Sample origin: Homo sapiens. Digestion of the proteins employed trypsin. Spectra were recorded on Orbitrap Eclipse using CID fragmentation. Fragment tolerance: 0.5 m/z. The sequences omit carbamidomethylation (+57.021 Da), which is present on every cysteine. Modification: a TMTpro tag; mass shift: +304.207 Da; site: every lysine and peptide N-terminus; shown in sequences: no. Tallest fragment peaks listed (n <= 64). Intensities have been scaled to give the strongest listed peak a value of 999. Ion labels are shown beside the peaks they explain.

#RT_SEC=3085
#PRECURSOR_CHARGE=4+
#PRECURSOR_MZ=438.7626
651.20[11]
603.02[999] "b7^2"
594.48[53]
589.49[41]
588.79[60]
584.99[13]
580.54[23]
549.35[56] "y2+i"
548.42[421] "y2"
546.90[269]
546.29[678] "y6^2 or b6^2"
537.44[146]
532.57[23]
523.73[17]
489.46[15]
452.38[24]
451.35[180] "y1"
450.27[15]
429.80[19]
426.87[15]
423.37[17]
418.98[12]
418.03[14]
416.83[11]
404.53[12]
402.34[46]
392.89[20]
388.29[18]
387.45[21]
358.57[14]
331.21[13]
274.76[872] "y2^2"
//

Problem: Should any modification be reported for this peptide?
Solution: No.

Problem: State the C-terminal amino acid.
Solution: The residue is lysine (K).

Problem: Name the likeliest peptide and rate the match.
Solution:
1. FIPLEWNPK, secure

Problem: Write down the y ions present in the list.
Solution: y1 and y2.